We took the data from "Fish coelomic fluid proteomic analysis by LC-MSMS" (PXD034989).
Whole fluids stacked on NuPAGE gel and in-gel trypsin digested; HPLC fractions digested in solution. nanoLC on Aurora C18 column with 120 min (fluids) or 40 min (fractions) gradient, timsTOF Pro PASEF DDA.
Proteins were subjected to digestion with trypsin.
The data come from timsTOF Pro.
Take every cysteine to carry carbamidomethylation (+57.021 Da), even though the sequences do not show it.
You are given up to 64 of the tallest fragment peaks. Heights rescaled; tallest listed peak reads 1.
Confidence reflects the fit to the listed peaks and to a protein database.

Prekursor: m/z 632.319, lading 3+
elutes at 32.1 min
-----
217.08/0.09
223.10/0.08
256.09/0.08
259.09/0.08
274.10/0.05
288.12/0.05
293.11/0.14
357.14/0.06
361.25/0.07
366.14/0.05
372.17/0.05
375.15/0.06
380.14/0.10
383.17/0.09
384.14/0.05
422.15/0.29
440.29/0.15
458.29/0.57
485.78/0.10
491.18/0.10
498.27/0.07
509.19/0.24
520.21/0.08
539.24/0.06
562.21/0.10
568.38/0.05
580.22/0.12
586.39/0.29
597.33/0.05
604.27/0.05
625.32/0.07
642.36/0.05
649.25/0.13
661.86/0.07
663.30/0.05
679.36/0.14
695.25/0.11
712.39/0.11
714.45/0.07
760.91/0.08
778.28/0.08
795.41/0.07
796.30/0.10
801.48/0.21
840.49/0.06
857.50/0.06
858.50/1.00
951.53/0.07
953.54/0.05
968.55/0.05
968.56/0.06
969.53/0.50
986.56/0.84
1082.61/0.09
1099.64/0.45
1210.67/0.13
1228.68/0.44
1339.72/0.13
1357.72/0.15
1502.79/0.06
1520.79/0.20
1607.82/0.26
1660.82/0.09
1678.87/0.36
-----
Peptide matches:
- TDASYEEIQGSQKPTLK | almost certain, 99%
Modifications: none
Formula: C81H131N21O31
Monoisotopic mass: 1893.9320 Da
Backbone bonds with an ion: 13 of 16
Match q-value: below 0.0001
Protein match: Inter-alpha-trypsin inhibitor heavy chain H3 (LOC113055484, A0A6P6L296)
Residues: 797-813
Measured neutral mass: 1893.935 Da
Order not shown by the fragments: T1-D2, T15-K17
Assignments:
217.08  b2
259.09  internal EE
288.12  b3
293.11  internal YE
357.14  b4-H2O
361.25  y3
372.17  internal EEI
375.15  b4
380.14  internal SYE
422.15  internal YEE
440.29  y4-H2O
458.29  y4
509.19  internal SYEE
520.21  b5-H2O
568.38  y5-H2O
586.39  y5
649.25  b6-H2O
679.36  y12++
714.45  y6
760.91  y13++
778.28  b7-H2O
795.41  y14-H2O++
796.30  b7
801.48  y7
840.49  y8-H2O
858.50  y8
968.56  y9-H2O
969.53  y9-NH3
986.56  y9
1082.61  y10-NH3
1099.64  y10
1210.67  y11-H2O
1228.68  y11
1339.72  y12-H2O
1357.72  y12
1502.79  y13-H2O
1520.79  y13
1607.82  y14
1678.87  y15